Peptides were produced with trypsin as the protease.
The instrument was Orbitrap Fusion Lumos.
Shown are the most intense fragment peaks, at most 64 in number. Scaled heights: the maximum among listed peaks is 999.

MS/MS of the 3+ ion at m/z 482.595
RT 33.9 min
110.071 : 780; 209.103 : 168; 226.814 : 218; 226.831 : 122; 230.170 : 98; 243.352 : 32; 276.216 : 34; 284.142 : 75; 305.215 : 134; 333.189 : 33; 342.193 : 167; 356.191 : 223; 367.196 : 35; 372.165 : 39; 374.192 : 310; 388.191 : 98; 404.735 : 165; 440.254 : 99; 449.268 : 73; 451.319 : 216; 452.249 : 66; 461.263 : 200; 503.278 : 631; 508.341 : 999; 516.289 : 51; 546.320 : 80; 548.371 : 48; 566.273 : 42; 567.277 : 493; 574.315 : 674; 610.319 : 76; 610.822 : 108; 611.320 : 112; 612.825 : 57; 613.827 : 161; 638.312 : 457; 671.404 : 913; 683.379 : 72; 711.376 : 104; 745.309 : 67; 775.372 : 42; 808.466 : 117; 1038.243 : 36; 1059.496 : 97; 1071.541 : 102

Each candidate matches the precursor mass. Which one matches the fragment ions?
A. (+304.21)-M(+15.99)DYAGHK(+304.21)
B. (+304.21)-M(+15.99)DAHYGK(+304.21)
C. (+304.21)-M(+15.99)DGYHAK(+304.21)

B ((+304.21)-M(+15.99)DAHYGK(+304.21)). Tally of matched b and y ions: 4 for A, 11 for B and 4 for C.

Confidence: very high, 99%
Fragment matches: y1 +K(+304.21) at 451.319; y2 +G at 508.341; y3 +Y at 671.404; y4 +H at 808.466; y4++ at 404.735; y5++ +A at 440.254; b1 +(+304.21)-M(+15.99) at 452.249; b2 +D at 567.277; b3 +A at 638.312; b4 +H at 775.372; b4++ at 388.191; b2-CH4SO at 503.278; b3-CH4SO at 574.315; b4-CH4SO at 711.376; a3 at 610.319; precursor-CH4SO+++ at 461.263; int(AH) at 209.103; int(AHY) at 372.165; Imm-H at 110.071; cleaved tag at 305.215